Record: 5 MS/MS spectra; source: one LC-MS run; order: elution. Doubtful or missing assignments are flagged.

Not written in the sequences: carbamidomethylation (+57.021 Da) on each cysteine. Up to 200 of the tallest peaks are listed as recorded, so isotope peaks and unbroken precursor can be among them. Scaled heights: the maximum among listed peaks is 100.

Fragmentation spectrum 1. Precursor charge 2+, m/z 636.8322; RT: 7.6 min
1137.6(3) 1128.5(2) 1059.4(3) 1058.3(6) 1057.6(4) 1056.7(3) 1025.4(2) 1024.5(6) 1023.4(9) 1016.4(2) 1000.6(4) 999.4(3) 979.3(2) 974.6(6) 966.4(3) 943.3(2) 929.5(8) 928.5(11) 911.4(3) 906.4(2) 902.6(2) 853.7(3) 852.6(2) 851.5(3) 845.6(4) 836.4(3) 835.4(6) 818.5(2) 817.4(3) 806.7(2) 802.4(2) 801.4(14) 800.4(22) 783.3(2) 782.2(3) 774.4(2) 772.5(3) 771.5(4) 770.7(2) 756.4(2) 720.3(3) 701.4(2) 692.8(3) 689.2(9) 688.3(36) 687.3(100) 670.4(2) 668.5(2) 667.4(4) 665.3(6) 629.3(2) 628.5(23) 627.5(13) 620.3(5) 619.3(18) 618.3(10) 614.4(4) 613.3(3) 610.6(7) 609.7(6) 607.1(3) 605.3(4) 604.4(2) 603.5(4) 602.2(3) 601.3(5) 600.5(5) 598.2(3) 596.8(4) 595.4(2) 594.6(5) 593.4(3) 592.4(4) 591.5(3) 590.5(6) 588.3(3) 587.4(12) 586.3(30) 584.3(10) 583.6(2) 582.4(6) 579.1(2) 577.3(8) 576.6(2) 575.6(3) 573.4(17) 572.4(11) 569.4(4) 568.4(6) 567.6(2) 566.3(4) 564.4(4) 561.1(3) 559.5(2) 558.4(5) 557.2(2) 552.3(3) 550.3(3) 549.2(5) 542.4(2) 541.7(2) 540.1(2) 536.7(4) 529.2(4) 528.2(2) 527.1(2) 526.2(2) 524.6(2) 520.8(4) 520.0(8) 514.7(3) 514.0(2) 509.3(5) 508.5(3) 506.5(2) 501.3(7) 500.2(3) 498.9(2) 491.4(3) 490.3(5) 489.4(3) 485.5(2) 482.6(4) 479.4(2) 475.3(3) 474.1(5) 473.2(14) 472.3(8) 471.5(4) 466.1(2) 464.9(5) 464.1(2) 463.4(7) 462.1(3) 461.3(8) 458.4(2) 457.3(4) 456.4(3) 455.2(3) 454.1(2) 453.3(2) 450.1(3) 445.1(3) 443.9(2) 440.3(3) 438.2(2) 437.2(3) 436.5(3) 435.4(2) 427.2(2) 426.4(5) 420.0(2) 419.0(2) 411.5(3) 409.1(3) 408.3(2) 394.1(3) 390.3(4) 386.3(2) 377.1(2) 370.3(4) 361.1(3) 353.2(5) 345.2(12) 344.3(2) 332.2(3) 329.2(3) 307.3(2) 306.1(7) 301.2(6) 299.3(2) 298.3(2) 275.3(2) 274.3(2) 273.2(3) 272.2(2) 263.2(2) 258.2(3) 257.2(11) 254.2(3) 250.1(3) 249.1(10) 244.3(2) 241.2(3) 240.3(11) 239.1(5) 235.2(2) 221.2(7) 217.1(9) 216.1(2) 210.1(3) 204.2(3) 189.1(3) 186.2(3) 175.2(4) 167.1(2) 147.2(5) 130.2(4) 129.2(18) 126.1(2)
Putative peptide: EANLGTDAGVAVR (55%); else something unlisted (45%)
Annotated peaks:
| m/z | ion |
|---|---|
| 175.2 | y1 +R |
| 345.2 | y3 +AV |
| 501.3 | y5 +GV |
| 572.4 | y6 +A |
| 687.3 | y7 +D |
| 586.3 | b6 |
| 701.4 | b7 +D |
| 928.5 | b10 +AGV |
| 257.2 | y2-NH3 |
| 911.4 | b10-NH3 |
| 587.4 | b6 iso1 |
| 688.3 | y7 iso1 |
| 929.5 | b10 iso1 |

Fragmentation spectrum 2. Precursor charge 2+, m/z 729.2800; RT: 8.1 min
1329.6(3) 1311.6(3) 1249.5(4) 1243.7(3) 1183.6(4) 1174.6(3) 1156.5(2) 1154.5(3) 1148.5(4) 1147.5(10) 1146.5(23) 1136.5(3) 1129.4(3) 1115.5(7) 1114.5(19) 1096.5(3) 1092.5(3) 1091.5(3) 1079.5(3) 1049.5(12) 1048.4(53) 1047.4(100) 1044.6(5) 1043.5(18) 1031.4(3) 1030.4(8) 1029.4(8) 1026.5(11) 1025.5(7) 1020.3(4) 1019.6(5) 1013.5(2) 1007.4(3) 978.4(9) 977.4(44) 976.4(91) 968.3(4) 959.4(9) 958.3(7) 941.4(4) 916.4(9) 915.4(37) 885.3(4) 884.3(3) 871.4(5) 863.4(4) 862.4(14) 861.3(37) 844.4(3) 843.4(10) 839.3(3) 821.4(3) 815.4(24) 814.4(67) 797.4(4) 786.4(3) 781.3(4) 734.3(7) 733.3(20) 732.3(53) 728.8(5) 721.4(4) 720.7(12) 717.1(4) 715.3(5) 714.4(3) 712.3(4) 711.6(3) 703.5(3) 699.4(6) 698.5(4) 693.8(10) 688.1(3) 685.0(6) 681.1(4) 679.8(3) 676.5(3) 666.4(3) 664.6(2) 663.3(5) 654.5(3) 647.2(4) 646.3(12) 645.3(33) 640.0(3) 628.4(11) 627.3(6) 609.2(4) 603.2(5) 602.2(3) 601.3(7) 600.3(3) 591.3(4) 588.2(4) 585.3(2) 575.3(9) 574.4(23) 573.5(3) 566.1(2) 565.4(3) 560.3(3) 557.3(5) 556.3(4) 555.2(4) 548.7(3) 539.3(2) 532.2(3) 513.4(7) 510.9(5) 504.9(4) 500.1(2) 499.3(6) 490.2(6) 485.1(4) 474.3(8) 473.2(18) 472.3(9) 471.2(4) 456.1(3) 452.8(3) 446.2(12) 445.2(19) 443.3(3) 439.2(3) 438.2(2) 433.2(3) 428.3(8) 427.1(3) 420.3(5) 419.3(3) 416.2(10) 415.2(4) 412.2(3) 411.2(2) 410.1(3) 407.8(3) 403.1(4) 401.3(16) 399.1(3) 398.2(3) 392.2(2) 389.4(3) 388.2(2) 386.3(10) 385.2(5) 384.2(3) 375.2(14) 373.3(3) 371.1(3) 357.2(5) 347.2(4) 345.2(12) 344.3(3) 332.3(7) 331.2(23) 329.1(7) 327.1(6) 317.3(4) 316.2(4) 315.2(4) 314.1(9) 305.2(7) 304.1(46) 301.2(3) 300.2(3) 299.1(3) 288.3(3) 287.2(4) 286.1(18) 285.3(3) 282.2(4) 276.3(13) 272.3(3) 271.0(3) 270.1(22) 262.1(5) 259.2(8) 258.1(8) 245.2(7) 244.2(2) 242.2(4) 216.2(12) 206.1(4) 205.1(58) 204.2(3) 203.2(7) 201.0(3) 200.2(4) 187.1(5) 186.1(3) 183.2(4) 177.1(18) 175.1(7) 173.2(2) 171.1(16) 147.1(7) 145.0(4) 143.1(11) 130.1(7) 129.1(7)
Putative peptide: QSDTYFCM(ox)SM(ox)R (90%)
Mods: oxidation on M8 and oxidation on M10
Molecular formula: C58H88N16O22S3
Precursor mass error: +2.3 ppm
Matched intensity: 7%
Annotated peaks:
| m/z | ion |
|---|---|
| 175.1 | y1 +R |
| 556.3 | y4 +M(ox)SM(ox) |
| 1026.5 | y7 +YFC |
| 216.2 | b2 +QS |
| 331.2 | b3 +D |
| 1136.5 | b9 |
| 304.1 | y2-H2O |
| 314.1 | b3-NH3 |
| 415.2 | b4-NH3 |
| 884.3 | b7-H2O |

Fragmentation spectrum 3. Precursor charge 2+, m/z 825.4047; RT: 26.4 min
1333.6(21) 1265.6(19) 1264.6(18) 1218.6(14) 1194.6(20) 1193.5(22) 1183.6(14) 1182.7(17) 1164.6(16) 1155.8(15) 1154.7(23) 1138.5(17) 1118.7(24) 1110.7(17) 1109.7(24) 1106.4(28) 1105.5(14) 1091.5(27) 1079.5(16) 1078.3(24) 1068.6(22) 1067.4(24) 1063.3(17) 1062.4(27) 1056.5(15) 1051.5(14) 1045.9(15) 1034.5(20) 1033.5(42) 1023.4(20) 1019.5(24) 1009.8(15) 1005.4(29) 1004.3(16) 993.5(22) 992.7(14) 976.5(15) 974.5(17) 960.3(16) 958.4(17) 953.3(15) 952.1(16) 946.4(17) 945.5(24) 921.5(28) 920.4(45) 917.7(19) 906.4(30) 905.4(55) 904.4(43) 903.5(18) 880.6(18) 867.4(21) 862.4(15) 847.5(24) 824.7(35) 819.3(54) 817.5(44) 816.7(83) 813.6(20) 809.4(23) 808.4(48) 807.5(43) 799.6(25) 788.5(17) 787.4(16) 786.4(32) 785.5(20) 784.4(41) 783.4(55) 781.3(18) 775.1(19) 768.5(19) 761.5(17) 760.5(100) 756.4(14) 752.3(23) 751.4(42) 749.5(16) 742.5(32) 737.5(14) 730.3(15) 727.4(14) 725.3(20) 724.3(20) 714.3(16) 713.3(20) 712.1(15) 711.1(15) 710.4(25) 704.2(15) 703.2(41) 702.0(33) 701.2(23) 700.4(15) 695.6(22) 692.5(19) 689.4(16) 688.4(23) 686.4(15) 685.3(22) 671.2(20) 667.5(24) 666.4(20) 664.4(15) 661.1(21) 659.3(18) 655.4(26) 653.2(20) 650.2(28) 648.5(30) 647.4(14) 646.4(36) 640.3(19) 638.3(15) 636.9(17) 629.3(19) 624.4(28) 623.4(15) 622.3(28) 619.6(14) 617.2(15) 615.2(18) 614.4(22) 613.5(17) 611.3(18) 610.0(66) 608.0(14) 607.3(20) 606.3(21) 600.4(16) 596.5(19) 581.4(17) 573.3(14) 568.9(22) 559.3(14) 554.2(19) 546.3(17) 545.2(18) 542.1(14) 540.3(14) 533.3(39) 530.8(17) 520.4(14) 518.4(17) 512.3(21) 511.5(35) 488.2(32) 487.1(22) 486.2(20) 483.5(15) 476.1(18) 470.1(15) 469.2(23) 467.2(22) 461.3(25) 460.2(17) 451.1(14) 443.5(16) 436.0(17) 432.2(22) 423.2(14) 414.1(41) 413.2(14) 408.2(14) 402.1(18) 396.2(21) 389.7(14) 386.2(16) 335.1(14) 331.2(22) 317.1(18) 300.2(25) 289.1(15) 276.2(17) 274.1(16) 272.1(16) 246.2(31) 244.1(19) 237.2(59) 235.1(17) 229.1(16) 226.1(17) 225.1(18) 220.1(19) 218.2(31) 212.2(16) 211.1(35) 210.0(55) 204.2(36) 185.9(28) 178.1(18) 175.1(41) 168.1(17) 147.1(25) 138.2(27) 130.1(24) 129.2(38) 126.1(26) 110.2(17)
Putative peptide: NMADGQLHHIMINR (99%)
Mods: none
Molecular formula: C68H112N24O20S2
Precursor mass error: +1.4 ppm
Matched intensity: 17%
Annotated peaks:
| m/z | ion |
|---|---|
| 175.1 | y1 +R |
| 402.1 | y3 +IN |
| 533.3 | y4 +M |
| 646.4 | y5 +I |
| 783.4 | y6 +H |
| 920.4 | y7 +H |
| 1033.5 | y8 +L |
| 1218.6 | y10 +GQ |
| 610.0 | y10²⁺ |
| 1333.6 | y11 +D |
| 703.2 | y12²⁺ +A |
| 246.2 | b2 +NM |
| 317.1 | b3 +A |
| 432.2 | b4 +D |
| 617.2 | b6 +GQ |
| 730.3 | b7 +L |
| 867.4 | b8 +H |
| 272.1 | y2-NH3 |
| 629.3 | y5-NH3 |
| 229.1 | b2-NH3 |
| 414.1 | b4-H2O |
| 289.1 | y2 or a3 |
| 816.7 | precursor-H2O²⁺ |
| 647.4 | y5 iso1 |
| 921.5 | y7 iso1 |
| 1034.5 | y8 iso1 |

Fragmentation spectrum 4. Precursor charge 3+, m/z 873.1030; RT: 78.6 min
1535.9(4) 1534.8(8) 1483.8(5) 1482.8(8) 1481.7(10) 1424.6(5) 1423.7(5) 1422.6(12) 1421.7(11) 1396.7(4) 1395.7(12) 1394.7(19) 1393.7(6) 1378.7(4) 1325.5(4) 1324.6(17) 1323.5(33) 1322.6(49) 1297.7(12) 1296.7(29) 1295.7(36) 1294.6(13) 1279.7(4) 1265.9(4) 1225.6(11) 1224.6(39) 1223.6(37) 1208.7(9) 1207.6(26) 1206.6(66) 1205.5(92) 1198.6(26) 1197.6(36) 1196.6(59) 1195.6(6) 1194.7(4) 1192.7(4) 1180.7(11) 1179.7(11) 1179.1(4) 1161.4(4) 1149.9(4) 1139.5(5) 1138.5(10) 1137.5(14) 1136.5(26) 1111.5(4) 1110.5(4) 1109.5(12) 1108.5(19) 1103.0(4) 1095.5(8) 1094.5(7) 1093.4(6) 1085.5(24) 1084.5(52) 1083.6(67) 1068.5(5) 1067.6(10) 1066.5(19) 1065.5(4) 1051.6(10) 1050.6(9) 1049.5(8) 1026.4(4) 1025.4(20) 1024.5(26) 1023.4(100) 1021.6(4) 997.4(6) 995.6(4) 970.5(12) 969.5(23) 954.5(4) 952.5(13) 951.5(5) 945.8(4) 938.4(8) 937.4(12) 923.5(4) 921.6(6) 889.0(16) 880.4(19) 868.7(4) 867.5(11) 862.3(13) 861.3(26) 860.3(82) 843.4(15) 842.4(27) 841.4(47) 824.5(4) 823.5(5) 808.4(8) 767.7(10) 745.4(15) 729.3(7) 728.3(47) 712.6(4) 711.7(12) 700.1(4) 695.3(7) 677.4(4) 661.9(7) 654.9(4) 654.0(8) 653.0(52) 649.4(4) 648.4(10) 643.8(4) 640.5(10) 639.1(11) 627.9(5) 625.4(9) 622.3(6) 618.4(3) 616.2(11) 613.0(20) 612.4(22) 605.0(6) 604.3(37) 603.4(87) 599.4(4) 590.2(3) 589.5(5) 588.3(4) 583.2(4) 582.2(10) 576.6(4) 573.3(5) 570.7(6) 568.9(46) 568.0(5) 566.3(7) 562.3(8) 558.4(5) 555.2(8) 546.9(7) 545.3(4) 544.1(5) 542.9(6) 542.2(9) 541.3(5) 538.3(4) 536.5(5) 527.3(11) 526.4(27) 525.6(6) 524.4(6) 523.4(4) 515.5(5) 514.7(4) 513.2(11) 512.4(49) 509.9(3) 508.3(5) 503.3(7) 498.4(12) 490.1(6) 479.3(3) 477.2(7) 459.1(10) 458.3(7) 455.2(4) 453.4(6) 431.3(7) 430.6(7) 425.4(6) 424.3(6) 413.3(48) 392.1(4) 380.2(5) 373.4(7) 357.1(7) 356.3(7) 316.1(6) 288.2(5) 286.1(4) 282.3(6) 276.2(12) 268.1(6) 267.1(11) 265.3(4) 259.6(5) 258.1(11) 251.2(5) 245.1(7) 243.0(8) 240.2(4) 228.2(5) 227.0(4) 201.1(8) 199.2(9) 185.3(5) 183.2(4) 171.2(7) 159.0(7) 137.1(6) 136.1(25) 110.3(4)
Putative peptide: LWGRVVERVEAGGGVGPFQACGCR (95%)
Mods: only the fixed ones
Molecular formula: C112H177N37O32S2
Precursor mass error: +2.7 ppm
Matched intensity: 15%
Annotated peaks:
| m/z | ion |
|---|---|
| 498.4 | y8²⁺ |
| 1322.6 | y13 |
| 1393.7 | y14 +A |
| 612.4 | b5 |
| 1095.5 | b9 |
| 1224.6 | b10 +E |
| 613.0 | b10²⁺ |
| 1295.7 | b11 +A |
| 648.4 | b11²⁺ |
| 860.3 | b17²⁺ |
| 880.4 | y7-H2O or y17-H2O²⁺ |
| 867.5 | precursor-H2O³⁺ |
| 159.0 | imm. W |
| 1225.6 | b10 iso1 |
| 1296.7 | b11 iso1 |
| 1323.5 | y13 iso1 |

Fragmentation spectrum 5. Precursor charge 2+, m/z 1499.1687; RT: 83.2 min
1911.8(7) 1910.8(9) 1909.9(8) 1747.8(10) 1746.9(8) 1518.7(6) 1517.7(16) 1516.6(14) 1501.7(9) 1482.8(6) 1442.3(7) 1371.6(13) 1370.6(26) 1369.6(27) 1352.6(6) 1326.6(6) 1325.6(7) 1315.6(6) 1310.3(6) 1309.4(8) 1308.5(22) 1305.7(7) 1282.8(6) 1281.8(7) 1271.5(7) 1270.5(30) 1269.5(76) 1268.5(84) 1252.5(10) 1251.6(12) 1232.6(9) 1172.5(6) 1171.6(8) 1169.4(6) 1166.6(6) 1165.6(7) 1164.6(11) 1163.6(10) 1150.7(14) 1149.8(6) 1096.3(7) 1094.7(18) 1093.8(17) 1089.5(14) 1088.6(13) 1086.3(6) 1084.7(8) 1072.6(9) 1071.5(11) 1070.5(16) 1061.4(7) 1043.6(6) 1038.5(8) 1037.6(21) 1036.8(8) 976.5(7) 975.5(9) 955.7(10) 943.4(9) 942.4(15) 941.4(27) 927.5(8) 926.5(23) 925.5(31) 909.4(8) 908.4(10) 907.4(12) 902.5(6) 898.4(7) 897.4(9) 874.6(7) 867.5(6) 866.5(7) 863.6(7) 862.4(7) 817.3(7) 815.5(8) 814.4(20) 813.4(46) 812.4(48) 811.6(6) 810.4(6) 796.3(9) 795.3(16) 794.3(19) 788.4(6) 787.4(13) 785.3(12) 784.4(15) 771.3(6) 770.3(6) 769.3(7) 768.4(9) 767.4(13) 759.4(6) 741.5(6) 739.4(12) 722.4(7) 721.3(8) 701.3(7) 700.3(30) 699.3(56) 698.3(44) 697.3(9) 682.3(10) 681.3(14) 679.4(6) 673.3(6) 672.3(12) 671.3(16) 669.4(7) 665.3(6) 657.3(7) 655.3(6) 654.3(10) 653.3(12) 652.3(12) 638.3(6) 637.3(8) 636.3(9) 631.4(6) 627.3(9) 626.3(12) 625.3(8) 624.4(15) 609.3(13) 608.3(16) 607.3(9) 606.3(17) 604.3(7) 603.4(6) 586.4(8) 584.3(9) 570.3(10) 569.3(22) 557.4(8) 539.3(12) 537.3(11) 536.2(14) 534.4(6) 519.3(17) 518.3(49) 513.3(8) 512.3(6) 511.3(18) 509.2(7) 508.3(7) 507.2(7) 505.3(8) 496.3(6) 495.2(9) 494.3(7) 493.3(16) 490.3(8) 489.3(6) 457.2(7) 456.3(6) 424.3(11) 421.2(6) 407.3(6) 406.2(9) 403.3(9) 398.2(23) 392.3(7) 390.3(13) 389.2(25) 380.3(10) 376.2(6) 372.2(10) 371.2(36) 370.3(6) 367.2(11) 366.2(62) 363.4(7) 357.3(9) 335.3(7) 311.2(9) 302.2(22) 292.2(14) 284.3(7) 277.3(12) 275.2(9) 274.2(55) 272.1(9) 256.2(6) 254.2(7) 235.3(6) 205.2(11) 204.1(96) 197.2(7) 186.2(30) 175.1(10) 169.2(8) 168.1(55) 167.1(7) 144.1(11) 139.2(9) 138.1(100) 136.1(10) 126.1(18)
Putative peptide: DWSFYLLYYTEFTPTEKDEYACR (99%)
Mods: only the fixed ones
Molecular formula: C140H189N29O43S
Precursor mass error: +0.5 ppm
Matched intensity: 39%
Annotated peaks:
| m/z | ion |
|---|---|
| 175.1 | y1 +R |
| 335.3 | y2 +C |
| 406.2 | y3 +A |
| 569.3 | y4 +Y |
| 698.3 | y5 +E |
| 813.4 | y6 +D |
| 941.4 | y7 +K |
| 1171.6 | y9 +TE |
| 1268.5 | y10 +P |
| 1369.6 | y11 +T |
| 1516.6 | y12 +F |
| 1746.9 | y14 +TE |
| 1909.9 | y15 +Y |
| 955.7 | y15²⁺ |
| 302.2 | b2 +DW |
| 389.2 | b3 +S |
| 536.2 | b4 +F |
| 699.3 | b5 +Y |
| 812.4 | b6 +L |
| 925.5 | b7 +L |
| 1088.6 | b8 +Y |
| 1251.6 | b9 +Y |
| 371.2 | b3-H2O |
| 518.3 | b4-H2O |
| 794.3 | b6-H2O |
| 907.4 | b7-H2O |
| 274.2 | a2 |
| 671.3 | a5 |
| 784.4 | a6 |
| 897.4 | a7 |
| 681.3 | b5-H2O or y5-NH3 |
| 1070.5 | y8 or b8-H2O |
| 136.1 | imm. Y |
| 372.2 | b3-H2O iso1 |
| 519.3 | b4-H2O iso1 |
| 570.3 | y4 iso1 |
| 700.3 | b5 iso1 |
| 814.4 | y6 iso1 |
| 926.5 | b7 iso1 |
| 942.4 | y7 iso1 |
| 1172.5 | y9 iso1 |
| 1252.5 | b9 iso1 |
| 1269.5 | y10 iso1 |
| 1370.6 | y11 iso1 |
| 1517.7 | y12 iso1 |
| 1747.8 | y14 iso1 |
| 1910.8 | y15 iso1 |

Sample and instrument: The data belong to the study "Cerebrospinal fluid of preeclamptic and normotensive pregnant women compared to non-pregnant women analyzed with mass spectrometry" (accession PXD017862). The analysed material came from Homo sapiens. The study asks whether pregnancy-related proteins in cerebrospinal fluid are associated with preeclampsia. CSF collected at spinal anesthesia from preeclamptic women, normotensive pregnant women and non-pregnant women was compared by label-free proteomics. Protein cleavage by trypsin. The data come from Orbitrap Fusion Lumos. MS2 resolution: low (0.5 m/z tolerance).